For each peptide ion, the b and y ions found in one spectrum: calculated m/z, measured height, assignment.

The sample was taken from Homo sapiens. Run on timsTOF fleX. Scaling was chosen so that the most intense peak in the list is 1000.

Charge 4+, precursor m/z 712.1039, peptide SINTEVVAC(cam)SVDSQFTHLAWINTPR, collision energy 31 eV
272.17|375 = y2
393.72|274 = y6^2
416.21|250 = b4
487.26|173 = y4
545.26|260 = b5
554.31|322 = y9^2
600.35|120 = y5
604.83|327 = y10^2
644.32|486 = b6
678.36|346 = y11^2
742.39|601 = y12^2
743.39|221 = b7
785.91|298 = y13^2
786.43|260 = y6
814.43|168 = b8
843.42|1000 = y14^2
857.46|269 = y7
892.96|274 = y15^2
936.47|784 = y16^2
938.43|144 = b17^2
970.55|43 = y8
974.46|231 = b9
994.97|197 = b18^2
1016.49|289 = y17^2
1052.01|327 = y18^2
1061.49|231 = b10
1101.54|43 = y19^2
1107.61|125 = y9
1208.65|53 = y10
1215.60|183 = y21^2

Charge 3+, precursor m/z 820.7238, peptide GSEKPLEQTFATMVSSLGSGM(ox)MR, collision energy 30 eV
510.22|660 = y4
645.32|920 = b12^2
654.27|450 = y6
710.84|1000 = b13^2
760.38|650 = b14^2
767.35|480 = y7
847.41|690 = b16^2
854.39|320 = y8
932.46|340 = b18^2
941.42|420 = y9
1040.49|110 = y10
1289.64|190 = b12

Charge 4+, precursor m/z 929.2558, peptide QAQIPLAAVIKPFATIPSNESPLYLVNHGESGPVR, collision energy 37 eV
328.16|725 = b3
441.25|1000 = b4
476.73|510 = y9^2
689.42|694 = b13^2
722.42|653 = b7
769.41|857 = y14^2
832.00|531 = b16^2
877.45|816 = y16^2
977.98|775 = y18^2
1005.61|490 = b10
1026.51|714 = y19^2
1051.53|469 = y10
1083.05|398 = y20^2
1133.58|408 = y21^2
1164.61|357 = y11
1291.16|561 = y24^2

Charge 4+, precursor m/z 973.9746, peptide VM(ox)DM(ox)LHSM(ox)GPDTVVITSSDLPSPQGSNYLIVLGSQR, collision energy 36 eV
303.18|177 = y2
447.23|454 = y4
560.32|437 = y5
659.38|555 = y6
731.80|319 = b13^2
766.41|1000 = y14^2
772.47|437 = y7
781.34|731 = b14^2
837.88|580 = b15^2
858.46|370 = y16^2
885.55|361 = y8
888.40|462 = b16^2
1016.03|260 = y19^2
1032.95|681 = b19^2
1048.61|336 = y9
1059.54|227 = y20^2
1089.49|622 = b20^2
1162.66|378 = y10
1166.61|756 = y22^2